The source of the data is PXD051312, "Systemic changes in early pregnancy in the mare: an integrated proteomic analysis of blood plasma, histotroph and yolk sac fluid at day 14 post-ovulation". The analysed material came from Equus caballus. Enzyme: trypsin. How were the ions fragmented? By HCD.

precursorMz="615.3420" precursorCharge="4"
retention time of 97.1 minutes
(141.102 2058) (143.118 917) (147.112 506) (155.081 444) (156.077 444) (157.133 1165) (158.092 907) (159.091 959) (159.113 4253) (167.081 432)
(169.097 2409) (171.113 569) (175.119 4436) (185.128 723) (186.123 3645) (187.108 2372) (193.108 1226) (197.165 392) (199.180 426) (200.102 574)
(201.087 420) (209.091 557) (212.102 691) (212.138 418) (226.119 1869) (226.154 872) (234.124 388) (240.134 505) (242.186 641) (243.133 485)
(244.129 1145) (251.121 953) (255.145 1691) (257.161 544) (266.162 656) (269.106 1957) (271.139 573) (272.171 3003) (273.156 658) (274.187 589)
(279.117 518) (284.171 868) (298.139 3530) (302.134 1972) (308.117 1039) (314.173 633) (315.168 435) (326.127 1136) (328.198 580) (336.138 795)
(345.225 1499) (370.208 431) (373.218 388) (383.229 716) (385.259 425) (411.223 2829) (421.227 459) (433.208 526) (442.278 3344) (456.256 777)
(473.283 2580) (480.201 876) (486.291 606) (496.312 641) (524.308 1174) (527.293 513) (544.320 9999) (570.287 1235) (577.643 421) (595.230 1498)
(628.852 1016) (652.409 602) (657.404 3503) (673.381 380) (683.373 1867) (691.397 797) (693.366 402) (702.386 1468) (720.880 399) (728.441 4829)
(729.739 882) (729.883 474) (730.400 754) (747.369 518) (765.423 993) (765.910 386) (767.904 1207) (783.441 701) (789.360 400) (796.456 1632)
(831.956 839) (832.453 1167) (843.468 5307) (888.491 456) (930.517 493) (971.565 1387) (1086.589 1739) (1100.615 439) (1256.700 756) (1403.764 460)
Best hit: SGKPAELLKMFGIDKDAIAQAVR
P(correct): 0.99
Modifications: none
Elemental formula: C109H184N30O32S
Precursor mass error: -1.0 ppm
Protein's organism: Equus caballus
Observed mass: 2457.339 Da
Identified fragments:
| m/z | ion |
|---|---|
| 544.320 | y5+ |
| 843.468 | y8+ |
| 728.441 | y7+ |
| 175.119 | y1+ |
| 186.123 | int(GK) |
| 298.139 | int(PAE) |
| 657.404 | y6+ |
| 411.223 | int(PAEL) |
| 473.283 | y4+ |
| 169.097 | int(PA) |
| 141.102 | int(PA-CO) |
| 683.373 | b7+ |
| 1086.589 | y10+ |
| 255.145 | b3-H2O+ |
| 796.456 | b8+ |
| 345.225 | y3+ |
| 702.386 | y13++ |
| 971.565 | y9+ |
| 570.287 | b6+ |
| 767.904 | y14++ |
| 524.308 | int(PAELL) |
| 832.453 | y15++ isotope |
| 157.133 | int(AI-CO) |
| 244.129 | int(DK) |
| 628.852 | y12++ |
| 251.121 | int(MF-CO) |
| 143.118 | int(GI-CO) |
| 158.092 | y1-NH3+ |
| 226.154 | int(KP) |
| 831.956 | y15++ |
| 336.138 | int(MFG) |
| 456.256 | y4-NH3+ |
| 1256.700 | y12+ |
| 185.128 | int(AI) |
| 273.156 | b3+ |
| 242.186 | int(LK) |
| 314.173 | int(AEL) |
| 274.187 | y2+ |
| 328.198 | y3-NH3+ |
| 200.102 | int(AQ) |
| 271.139 | int(AQA) |
| 171.113 | int(GI) |
| 257.161 | y2-NH3+ |
| 433.208 | int(FGID) |
| 279.117 | int(MF) |
| 527.293 | y5-NH3+ |
| 243.133 | int(EL) |
| 1403.764 | y13+ |
| 888.491 | y16++ |
| 315.168 | int(KDA) |
| 370.208 | b4+ |
| 577.643 | b16+++ |
| 201.087 | int(AE) |
| 673.381 | y18+++ |